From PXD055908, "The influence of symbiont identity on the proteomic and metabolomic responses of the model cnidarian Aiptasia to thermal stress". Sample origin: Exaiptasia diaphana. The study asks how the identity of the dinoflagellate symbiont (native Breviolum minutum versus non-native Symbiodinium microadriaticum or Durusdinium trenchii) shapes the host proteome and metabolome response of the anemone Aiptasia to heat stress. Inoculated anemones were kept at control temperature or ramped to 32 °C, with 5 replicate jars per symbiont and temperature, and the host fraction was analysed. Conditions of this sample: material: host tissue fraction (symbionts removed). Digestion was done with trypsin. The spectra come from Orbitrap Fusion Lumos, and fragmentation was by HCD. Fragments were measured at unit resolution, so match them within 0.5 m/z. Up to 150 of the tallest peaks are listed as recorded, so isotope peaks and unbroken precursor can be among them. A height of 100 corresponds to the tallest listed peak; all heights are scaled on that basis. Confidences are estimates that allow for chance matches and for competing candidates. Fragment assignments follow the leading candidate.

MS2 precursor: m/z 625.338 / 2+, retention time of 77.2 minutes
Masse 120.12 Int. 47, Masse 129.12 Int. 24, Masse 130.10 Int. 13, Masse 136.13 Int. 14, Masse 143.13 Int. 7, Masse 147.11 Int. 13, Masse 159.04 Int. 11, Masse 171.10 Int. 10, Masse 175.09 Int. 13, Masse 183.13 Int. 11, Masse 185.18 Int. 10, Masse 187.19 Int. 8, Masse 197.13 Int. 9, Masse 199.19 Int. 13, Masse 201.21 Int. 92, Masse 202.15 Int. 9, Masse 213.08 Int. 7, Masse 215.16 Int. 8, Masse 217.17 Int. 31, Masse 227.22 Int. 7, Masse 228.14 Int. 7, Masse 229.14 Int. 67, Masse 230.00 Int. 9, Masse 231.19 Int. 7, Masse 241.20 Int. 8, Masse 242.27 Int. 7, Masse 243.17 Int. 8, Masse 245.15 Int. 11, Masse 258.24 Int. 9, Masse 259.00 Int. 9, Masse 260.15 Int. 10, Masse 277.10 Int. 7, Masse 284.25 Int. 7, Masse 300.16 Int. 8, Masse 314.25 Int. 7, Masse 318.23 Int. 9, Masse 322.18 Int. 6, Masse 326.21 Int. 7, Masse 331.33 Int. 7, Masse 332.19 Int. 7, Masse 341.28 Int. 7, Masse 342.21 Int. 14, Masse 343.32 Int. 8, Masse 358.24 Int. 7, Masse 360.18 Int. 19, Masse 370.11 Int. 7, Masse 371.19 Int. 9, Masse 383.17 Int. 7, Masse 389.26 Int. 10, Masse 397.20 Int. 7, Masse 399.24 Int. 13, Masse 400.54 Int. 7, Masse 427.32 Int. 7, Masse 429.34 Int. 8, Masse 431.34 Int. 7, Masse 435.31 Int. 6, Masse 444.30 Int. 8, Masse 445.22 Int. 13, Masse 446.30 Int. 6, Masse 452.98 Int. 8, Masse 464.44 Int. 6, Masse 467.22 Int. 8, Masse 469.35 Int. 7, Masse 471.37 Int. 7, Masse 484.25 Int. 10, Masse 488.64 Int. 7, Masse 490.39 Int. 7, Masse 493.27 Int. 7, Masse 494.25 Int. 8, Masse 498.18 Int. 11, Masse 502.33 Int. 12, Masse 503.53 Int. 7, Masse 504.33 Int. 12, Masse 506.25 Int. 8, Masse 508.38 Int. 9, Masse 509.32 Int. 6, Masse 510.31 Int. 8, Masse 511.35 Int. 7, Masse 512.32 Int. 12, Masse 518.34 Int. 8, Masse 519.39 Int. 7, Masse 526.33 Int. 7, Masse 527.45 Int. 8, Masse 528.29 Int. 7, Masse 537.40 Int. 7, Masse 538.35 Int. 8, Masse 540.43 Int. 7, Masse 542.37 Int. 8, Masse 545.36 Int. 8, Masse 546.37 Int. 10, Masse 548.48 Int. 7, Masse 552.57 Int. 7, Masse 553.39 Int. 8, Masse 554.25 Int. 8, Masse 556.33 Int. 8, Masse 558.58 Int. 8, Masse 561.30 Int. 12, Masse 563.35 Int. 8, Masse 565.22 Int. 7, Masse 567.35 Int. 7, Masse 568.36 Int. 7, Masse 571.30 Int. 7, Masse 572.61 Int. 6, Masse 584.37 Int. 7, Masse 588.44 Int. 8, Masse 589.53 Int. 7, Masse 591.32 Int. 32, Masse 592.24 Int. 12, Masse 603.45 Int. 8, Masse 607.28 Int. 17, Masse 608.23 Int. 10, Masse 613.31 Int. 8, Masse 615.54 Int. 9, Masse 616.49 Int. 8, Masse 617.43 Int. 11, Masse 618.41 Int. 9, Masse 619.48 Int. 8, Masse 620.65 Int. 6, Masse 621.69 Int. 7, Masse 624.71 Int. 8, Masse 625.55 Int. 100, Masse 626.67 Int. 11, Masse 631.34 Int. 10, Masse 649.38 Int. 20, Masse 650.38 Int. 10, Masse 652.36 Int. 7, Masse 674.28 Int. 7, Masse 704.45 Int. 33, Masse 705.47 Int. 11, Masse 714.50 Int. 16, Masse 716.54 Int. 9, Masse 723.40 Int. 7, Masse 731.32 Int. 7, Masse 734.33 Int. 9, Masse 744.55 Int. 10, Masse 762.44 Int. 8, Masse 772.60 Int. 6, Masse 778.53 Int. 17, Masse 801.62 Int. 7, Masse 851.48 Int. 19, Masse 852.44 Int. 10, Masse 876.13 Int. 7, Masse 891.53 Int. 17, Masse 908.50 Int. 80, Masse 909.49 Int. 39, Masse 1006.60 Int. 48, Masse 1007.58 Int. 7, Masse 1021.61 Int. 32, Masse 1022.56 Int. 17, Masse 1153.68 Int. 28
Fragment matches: y1 +K (147.11) | y2 +I (260.15) | y3 +E (389.26) | y4 +D (504.33) | y5 +S (591.32) | y6 +L (704.45) | y7 +F (851.48) | y8 +G (908.50) | y9 +L (1021.61) | b2 +DL (229.14) | b3 +L (342.21) | b4 +G (399.24) | b5 +F (546.37) | y1-H2O (129.12) | y2-NH3 (243.17) | a2 (201.21) | a3 (314.25) | a4 or y3-H2O (371.19) | immonium F (120.12) | y5 iso1 (592.24) | y6 iso1 (705.47) | y7 iso1 (852.44) | y8 iso1 (909.49) | y9 iso1 (1022.56)
Call: DLLGFLSDEIK
Confidence: firm, 99%
Monoisotopic mass: 1248.6602 Da | Matched intensity: 33% | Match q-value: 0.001 | Source protein: Complement component 1 Q subcomponent-binding protein, mitochondrial (A0A913X2J7) | Protein's organism: Exaiptasia diaphana | Precursor neutral mass: 1248.661 Da